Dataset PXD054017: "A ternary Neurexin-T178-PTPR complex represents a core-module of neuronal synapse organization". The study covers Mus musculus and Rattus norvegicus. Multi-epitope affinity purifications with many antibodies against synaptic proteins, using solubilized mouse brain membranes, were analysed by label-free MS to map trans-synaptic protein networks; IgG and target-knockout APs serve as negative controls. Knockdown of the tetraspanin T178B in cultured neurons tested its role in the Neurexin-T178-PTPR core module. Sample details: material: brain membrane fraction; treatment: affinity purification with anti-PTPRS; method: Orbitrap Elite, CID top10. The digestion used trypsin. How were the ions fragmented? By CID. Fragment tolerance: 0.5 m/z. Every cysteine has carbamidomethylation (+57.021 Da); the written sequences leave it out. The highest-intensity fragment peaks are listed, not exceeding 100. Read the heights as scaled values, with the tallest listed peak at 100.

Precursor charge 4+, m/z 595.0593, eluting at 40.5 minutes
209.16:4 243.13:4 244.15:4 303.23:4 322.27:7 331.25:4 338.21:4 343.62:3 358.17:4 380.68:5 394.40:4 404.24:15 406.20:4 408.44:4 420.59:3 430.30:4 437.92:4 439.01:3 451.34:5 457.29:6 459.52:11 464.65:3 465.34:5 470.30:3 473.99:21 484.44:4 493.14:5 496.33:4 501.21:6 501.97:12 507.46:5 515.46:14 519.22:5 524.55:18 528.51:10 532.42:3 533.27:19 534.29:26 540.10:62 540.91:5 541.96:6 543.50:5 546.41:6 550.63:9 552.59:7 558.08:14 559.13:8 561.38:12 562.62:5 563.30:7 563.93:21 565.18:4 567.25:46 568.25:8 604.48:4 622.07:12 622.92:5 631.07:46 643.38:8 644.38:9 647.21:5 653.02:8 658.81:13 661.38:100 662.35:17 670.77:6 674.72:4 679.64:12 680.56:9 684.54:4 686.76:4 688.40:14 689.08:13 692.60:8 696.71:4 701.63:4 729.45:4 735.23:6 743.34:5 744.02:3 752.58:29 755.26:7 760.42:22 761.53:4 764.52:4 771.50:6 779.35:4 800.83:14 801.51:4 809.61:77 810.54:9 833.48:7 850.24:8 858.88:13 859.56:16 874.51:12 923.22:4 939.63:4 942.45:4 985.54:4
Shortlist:
#1 AHTKPNALLTNVDQNVQETQR, probability 99%
Formula: C99H165N33O35 | Mass error: -2.7 ppm | Bonds covered: 12 of 20 | Measured neutral mass: 2376.208 Da | Order not fixed by the main ion series: A1-H2, T3-L8, N11-V12, Q20-R21
Fragment ions: b2 at 209.16 | y2 at 303.23 | y3 at 404.24 | b13+++ at 459.52 | b9++ at 473.99 | y8++ or b14+++ at 501.97 | b10-H2O++ at 515.46 | b10++ at 524.55 | y4 at 533.27 | b15+++ at 540.10 | b12-H2O++ at 622.07 | b12++ at 631.07 | y5-H2O at 643.38 | b18+++ at 658.81 | y5 at 661.38 | y5 iso1 at 662.35 | b13++ at 688.40 | b14++ at 752.58 | y6 at 760.42 | y6 iso1 at 761.53 | b15++ at 809.61 | b8 at 833.48 | b16++ at 858.88 | y7 at 874.51 | y8-NH3 at 985.54